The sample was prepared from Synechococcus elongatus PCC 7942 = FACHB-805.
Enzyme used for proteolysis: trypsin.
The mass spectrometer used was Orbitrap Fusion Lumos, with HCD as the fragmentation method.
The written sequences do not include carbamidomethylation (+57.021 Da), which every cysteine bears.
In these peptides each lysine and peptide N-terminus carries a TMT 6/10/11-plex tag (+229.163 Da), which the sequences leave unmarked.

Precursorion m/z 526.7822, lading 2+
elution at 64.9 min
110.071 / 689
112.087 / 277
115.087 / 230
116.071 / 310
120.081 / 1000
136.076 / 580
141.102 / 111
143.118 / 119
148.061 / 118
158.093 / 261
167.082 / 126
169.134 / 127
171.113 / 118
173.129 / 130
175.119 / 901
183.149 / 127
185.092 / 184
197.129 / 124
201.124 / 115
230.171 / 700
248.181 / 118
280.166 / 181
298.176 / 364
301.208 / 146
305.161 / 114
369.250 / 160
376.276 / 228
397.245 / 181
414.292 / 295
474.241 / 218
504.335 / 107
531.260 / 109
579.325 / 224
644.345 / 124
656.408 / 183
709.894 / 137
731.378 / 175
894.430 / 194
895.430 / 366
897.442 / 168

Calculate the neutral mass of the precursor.
(m/z − 1.00728) × 2 = 1051.550 Da.

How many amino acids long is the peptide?
The peptide is 7 residues long.

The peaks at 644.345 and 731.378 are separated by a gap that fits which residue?
The two peaks differ by 87.033; this matches serine (S), residue mass 87.032.

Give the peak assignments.
- 112.087: immonium R-NH3
- 120.081: immonium F
- 158.093: y1-NH3
- 175.119: y1
- 230.171: intact tag
- 305.161: y2-NH3
- 474.241: b2
- 531.260: b3
- 579.325: y5
- 644.345: b4
- 731.378: b5

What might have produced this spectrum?
- EDGLSFR, 99%

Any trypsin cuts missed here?
Count: 0.